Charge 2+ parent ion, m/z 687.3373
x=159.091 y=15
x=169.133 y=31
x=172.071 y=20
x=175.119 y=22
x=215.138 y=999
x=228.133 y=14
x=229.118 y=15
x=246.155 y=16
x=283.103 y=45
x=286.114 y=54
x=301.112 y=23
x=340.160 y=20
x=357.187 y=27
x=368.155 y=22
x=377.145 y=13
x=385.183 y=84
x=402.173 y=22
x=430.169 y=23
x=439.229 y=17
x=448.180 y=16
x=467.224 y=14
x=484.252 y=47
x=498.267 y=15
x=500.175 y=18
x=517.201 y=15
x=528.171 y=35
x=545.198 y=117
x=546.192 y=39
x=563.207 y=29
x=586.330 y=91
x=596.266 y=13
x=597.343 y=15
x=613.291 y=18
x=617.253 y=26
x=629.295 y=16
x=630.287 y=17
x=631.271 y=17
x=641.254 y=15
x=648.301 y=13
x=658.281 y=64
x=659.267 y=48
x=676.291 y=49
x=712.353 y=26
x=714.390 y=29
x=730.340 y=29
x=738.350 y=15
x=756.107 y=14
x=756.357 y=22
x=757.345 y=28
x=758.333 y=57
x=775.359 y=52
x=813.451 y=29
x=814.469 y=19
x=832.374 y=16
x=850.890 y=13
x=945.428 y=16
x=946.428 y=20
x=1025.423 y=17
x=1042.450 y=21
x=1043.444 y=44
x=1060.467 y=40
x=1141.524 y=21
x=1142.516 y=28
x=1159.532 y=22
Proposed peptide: EGNFDLVGNNVPV
Reliability: 0.99
Modifications: none
Calculated mass: 1372.6623 Da
Intensity explained: 70%
Cleavages seen: 9 of 12
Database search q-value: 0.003
Neutral mass: 1372.660 Da
Cleavage: one end was not made by the enzyme
Stretches of unproven order: E1-N3, P12-V13
Marked peaks:
172.07: internal GN
215.14: y2
229.12: internal DL
283.10: b3-H2O
286.11: internal GNN
301.11: b3
377.15: internal NFD
385.18: internal VGNN
430.17: b4-H2O
448.18: b4
545.20: b5-H2O
563.21: b5
648.30: a6
658.28: b6-H2O
659.27: b6-NH3
676.29: b6
757.35: b7-H2O
758.33: b7-NH3
775.36: b7
832.37: b8
946.43: b9
1042.45: b10-H2O
1043.44: b10-NH3
1060.47: b10
1141.52: b11-H2O
1142.52: b11-NH3
1159.53: b11

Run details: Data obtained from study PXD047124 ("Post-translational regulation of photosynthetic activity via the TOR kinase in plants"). The sample was obtained from Nicotiana benthamiana. Proteins were subjected to digestion with trypsin. Instrument used: Q Exactive. Fragmentation used: HCD.